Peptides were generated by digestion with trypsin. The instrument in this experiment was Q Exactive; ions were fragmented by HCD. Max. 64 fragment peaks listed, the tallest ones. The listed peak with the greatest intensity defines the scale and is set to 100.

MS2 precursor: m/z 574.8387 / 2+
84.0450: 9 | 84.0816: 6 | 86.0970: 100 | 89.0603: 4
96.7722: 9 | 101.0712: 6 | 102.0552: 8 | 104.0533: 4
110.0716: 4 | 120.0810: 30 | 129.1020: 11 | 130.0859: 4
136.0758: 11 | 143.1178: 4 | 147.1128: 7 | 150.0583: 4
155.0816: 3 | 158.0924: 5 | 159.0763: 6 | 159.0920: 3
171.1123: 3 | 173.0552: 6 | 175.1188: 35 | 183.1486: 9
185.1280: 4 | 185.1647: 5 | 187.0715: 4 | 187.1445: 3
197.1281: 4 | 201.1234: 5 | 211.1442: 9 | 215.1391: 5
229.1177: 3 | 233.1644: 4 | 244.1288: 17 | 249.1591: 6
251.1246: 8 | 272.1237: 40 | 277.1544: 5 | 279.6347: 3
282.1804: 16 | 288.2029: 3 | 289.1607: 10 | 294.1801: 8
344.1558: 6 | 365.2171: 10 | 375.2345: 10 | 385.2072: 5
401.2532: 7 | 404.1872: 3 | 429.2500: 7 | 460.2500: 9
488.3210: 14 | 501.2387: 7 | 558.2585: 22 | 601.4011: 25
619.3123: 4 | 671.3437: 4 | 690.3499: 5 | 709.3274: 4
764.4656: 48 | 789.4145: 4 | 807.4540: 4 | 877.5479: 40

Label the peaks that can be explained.
L/I immonium (86.0970) | Y immonium (136.0758) | y1-NH3 (158.0924) | b2 (173.0552) | y1 (175.1188) | LS internal (201.1234) | a3 (244.1288) | LY-CO internal (249.1591) | b3 (272.1237) | LY internal (277.1544) | y2 (288.2029) | y3 (375.2345) | b4 (385.2072) | y4 (488.3210) | y5 (601.4011) | y6 (764.4656) | y7 (877.5479)

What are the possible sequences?
DGVLYLLSLR
Reliability: 99%

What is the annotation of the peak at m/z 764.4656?
The m/z 764.4656 peak is y6, meaning the last 6 residues (YLLSLR), charge 1+.

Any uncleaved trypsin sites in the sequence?
None present.